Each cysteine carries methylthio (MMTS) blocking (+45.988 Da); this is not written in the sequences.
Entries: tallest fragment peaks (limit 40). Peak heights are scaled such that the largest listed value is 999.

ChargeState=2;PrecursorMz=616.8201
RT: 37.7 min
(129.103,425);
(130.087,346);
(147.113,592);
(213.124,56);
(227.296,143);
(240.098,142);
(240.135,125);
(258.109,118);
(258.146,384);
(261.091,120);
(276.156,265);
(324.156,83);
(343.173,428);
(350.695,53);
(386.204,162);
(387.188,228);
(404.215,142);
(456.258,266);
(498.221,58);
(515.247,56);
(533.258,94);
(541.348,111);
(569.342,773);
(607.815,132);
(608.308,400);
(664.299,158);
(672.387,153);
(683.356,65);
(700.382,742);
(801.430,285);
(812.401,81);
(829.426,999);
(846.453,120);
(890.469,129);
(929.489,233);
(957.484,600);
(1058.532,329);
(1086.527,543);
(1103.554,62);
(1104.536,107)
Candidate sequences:
1. RADIIMEQEK, secure
Chemical formula: C51H89N15O18S
Fragment matches: 147.113 = y1; 276.156 = y2; 404.215 = y3; 533.258 = y4; 664.299 = y5; 890.469 = y7; 343.173 = b3; 456.258 = b4; 569.342 = b5; 700.382 = b6; 350.695 = b6^2; 829.426 = b7; 957.484 = b8; 1086.527 = b9; 129.103 = y1-H2O; 130.087 = y1-NH3; 258.146 = y2-H2O; 386.204 = y3-H2O; 387.188 = y3-NH3; 515.247 = y4-H2O; 683.356 = b6-NH3; 812.401 = b7-NH3; 541.348 = a5; 672.387 = a6; 801.430 = a7; 929.489 = a8; 1058.532 = a9; 607.815 = prec-H2O^2; 608.308 = prec-NH3^2; 240.098 = int EQ-H2O; 258.109 = int EQ; 261.091 = int ME

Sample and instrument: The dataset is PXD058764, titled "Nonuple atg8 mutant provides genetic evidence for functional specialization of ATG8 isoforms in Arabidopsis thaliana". Sample species: Arabidopsis thaliana. Sample details: strain: Col-0; material: seedlings, 7-day-old; extract: streptavidin pull-down of biotinylated proteins, on-bead trypsin digest. The digest was prepared with trypsin. Spectra were recorded on Orbitrap Exploris 480 using HCD fragmentation.